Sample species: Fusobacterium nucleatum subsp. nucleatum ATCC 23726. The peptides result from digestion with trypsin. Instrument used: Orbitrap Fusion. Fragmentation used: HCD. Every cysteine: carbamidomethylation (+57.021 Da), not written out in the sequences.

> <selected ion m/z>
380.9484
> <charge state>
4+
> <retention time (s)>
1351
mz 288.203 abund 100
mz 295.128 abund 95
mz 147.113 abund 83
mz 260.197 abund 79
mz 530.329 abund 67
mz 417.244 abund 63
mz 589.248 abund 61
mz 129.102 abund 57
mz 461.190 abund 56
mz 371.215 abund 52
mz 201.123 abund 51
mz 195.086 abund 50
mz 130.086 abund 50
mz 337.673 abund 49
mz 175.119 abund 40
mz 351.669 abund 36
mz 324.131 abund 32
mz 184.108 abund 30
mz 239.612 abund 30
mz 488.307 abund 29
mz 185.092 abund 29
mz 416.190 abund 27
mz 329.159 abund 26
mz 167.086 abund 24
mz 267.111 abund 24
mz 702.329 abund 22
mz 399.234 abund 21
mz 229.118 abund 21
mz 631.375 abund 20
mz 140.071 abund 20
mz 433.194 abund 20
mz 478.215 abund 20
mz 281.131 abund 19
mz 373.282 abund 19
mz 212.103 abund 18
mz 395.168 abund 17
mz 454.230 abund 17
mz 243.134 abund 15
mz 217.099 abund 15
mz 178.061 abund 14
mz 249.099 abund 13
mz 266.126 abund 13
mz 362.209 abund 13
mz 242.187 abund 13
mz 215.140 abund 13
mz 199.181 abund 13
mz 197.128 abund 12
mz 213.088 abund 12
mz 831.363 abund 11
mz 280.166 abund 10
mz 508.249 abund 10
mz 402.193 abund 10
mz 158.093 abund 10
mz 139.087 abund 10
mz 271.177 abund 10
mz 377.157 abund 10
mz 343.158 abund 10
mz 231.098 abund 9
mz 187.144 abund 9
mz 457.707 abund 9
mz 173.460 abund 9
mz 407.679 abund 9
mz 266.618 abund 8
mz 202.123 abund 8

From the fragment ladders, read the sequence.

The 4+ precursor at m/z 380.9484 corresponds to a neutral mass of 1519.764 Da.

y-ion ladder, read starting at the C-terminus, from H2O plus a proton (19.018):
y1 147.113: +128.095 = K
y2 260.197: +113.084 = L/I
y3 373.282: +113.085 = L/I
y4 488.307: +115.025 = D
Step from the final y ion to the whole peptide (MH+): 1032.46 = unidentified residues

b ladder from the N-terminus, baseline proton = 1.007:
b2 195.086: +194.079 = a gap that fits G + H (order open)
b3 324.131: +129.045 = E
b4 461.190: +137.059 = H
b5 589.248: +128.058 = Q
b6 702.329: +113.081 = L/I

Across the two ladders, b 702.329 to the complement of y 488.307: 331.14 = unidentified residues

From these steps alone: (194.079 Da)EHQL(331.14 Da)DLLK. I and L are not distinguished.

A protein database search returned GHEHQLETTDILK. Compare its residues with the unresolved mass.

Gap 194.079 -> GH (194.080)
Gap 331.14 -> ETT (331.138)
Peptide mass: 1519.763 Da (calculated).

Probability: 99%
Explained peaks:
147.113 → y1
260.197 → y2
373.282 → y3
187.144 → y3++
488.307 → y4
195.086 → b2
324.131 → b3
461.190 → b4
231.098 → b4++
589.248 → b5
295.128 → b5++
702.329 → b6
351.669 → b6++
416.190 → b7++
129.102 → y1-H2O
130.086 → y1-NH3
242.187 → y2-H2O
343.158 → b6-NH3++
407.679 → b7-NH3++
457.707 → b8-H2O++
433.194 → a4
377.157 → EHQ-H2O internal
395.168 → EHQ internal
508.249 → EHQL internal